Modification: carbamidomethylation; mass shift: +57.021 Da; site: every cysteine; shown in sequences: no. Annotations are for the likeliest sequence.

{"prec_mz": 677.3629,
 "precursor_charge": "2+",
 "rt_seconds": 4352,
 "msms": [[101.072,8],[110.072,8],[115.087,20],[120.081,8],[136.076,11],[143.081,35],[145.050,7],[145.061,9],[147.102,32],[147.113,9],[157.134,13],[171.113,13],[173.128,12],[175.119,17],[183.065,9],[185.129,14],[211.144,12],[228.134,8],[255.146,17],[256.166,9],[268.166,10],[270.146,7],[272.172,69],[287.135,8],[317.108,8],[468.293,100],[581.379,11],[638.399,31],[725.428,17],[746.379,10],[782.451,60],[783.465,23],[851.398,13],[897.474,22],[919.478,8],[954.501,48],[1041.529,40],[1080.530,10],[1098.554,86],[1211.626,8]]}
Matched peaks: a2 115.087, b2 143.081, internal GS 145.061, internal AL-CO 157.134, internal LG 171.113, y1 175.119, internal AL 185.129, internal LP 211.144, y2-NH3 255.146, b3 256.166, internal GLP 268.166, y2 272.172, internal GSGD 317.108, y4 468.293, y5 581.379, y6 638.399, y7 725.428, y8 782.451, y9 897.474, y10 954.501, y11 1041.529, y12 1098.554
Putative peptide: AALGSGDGSGLPVPR
Reliability: confident, 99%
Mods: none
Molecular formula: C57H96N18O20
Theoretical neutral mass: 1352.7048 Da
Error: +4.7 ppm
Protein: TmcB/TmcC TPR repeats domain-containing protein (CHLRE_01g003950v5, A0A2K3E4X2)
Protein's organism: Chlamydomonas reinhardtii
Observed mass: 1352.711 Da
Residues whose order the peaks leave open: P12-V13

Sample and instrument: Organism(s): Chlamydomonas reinhardtii. Cilia isolated by pH shock deciliation and sucrose gradient; RIPA lysis, acetone precipitation, reduction/alkylation, trypsin digestion in SDC; nano-LC C18 (EASY-nLC1200) on Q Exactive HF-X, DDA top 20 HCD; label-free quantification. Sample details: strain: 21gr (CC-1690, mt+); genotype: wild type; material: cilia. Cleavage enzyme: trypsin. Fragment ions were generated by HCD.